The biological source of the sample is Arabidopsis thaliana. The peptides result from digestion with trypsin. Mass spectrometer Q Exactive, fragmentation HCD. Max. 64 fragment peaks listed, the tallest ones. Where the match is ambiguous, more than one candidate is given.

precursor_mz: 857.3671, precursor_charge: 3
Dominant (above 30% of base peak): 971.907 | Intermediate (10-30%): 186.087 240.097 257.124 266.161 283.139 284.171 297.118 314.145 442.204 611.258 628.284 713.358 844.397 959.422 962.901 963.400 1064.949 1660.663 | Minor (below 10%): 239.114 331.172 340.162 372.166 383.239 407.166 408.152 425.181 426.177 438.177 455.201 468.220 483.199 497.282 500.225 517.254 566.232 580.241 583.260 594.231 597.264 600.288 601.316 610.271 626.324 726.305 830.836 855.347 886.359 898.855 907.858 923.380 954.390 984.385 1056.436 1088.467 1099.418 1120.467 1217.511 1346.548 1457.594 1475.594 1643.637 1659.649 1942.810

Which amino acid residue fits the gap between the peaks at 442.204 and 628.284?
Here the gap is 186.080, a match for tryptophan (W) with its residue mass of 186.079.

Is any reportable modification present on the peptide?
None to report.

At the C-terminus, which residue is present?
K (lysine).

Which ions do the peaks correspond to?
| m/z | ion |
|---|---|
| 284.171 | y2 +HK |
| 383.239 | y3 +V |
| 497.282 | y4 +N |
| 626.324 | y5 +E |
| 713.358 | y6 +S |
| 844.397 | y7 +M |
| 959.422 | y8 +D |
| 1088.467 | y9 +E |
| 1217.511 | y10 +E |
| 1346.548 | y11 +E |
| 1475.594 | y12 +E |
| 1660.663 | y14 +GQ |
| 830.836 | y14 2+ |
| 923.380 | y16 2+ +GQ |
| 1942.810 | y17 +P |
| 971.907 | y17 2+ |
| 1064.949 | y18 2+ +W |
| 186.087 | b2 +GQ |
| 314.145 | b3 +Q |
| 442.204 | b4 +Q |
| 628.284 | b5 +W |
| 266.161 | y2-H2O |
| 1457.594 | y12-H2O |
| 1643.637 | y14-NH3 |
| 886.359 | y15-NH3 2+ |
| 962.901 | y17-H2O 2+ |
| 963.400 | y17-NH3 2+ |
| 1056.436 | y18-NH3 2+ |
| 1120.467 | y19-NH3 2+ |
| 297.118 | b3-NH3 |
| 425.181 | b4-NH3 |
| 610.271 | b5-H2O |
| 611.258 | b5-NH3 |
| 600.288 | a5 |
| 257.124 | int(QQ) |
| 283.139 | int(PGQ) |
| 340.162 | int(PGQG) |
| 468.220 | int(PGQGQ) |
| 597.264 | int(PGQGQE) |

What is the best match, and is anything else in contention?
GQQQWPGQGQEEEEDMSENVHK - 99%

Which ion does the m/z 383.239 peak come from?
m/z 383.239 is labelled y3, which refers to the last 3 residues (VHK), charge 1+.